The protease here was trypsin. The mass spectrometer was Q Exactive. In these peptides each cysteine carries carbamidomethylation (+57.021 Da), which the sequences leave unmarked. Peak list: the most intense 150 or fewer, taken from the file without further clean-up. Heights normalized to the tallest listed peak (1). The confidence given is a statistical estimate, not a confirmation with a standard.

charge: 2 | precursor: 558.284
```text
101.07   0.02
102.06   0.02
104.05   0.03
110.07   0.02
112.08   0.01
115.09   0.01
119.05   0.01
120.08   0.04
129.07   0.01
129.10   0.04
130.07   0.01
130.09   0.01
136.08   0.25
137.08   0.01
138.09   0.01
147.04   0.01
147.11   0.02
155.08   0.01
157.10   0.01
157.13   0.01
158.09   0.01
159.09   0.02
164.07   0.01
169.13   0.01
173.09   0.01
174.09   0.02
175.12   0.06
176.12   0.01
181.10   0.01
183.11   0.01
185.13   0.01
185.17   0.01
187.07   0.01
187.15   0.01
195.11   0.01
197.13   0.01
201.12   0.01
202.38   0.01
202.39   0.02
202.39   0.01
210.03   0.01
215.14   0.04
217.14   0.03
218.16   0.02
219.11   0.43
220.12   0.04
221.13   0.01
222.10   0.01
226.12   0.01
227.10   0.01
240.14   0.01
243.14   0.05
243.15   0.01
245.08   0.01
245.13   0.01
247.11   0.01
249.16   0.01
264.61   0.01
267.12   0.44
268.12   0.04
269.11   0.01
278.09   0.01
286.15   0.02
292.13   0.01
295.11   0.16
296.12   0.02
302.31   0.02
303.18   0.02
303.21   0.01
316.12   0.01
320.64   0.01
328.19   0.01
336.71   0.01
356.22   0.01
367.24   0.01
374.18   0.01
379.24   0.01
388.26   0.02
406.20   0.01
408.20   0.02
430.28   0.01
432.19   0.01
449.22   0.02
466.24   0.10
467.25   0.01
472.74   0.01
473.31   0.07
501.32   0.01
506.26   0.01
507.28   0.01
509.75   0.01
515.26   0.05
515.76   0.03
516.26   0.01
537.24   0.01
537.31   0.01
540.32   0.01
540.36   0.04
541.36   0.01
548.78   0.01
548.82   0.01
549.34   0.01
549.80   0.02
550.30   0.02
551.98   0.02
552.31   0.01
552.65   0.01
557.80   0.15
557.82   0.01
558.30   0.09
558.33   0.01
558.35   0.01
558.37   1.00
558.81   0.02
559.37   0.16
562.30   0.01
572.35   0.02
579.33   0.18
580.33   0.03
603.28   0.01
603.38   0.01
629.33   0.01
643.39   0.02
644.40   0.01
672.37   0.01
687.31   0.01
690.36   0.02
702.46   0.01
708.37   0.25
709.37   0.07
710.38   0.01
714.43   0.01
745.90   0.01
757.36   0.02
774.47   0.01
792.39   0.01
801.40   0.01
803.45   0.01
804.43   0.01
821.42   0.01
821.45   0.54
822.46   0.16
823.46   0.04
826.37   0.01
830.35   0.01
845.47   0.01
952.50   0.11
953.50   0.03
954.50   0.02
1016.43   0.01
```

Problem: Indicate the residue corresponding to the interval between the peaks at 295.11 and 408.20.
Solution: That is a gap of 113.09, so it matches leucine or isoleucine (L/I) (residue mass 113.08).

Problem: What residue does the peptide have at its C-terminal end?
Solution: R (arginine).

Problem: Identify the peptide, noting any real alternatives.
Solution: YMLELYQR
Confidence in the match: 99%

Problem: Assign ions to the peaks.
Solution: y1 +R (175.12) | y2 +Q (303.18) | y3 +Y (466.24) | y4 +L (579.33) | y5 +E (708.37) | y6 +L (821.45) | y7 +M (952.50) | b2 +YM (295.11) | b3 +L (408.20) | b4 +E (537.24) | y1-NH3 (158.09) | y2-NH3 (286.15) | y3-NH3 (449.22) | y4-NH3 (562.30) | y5-H2O (690.36) | y6-H2O (803.45) | y6-NH3 (804.43) | a2 (267.12) | int. LE-CO (215.14) | int. ML-CO (217.14) | int. LE (243.14) | int. ML (245.13) | int. YQ (292.13) | int. LEL (356.22) | int. MLE (374.18) | int. ELY (406.20) | immonium Q (101.07) | immonium E (102.06) | immonium M (104.05) | immonium Y (136.08) | immonium Y 13C (137.08) | y1 13C (176.12) | a2 13C (268.12) | b2 13C (296.12) | y3 13C (467.25) | y4 13C (580.33) | y5 13C (709.37) | y5 13C2 (710.38) | y6 13C (822.46) | y6 13C2 (823.46) | y7 13C (953.50) | y7 13C2 (954.50)

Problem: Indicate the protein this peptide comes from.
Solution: Bone morphogenetic protein 15 (BMP15, Q6PX77), residues 69 to 76.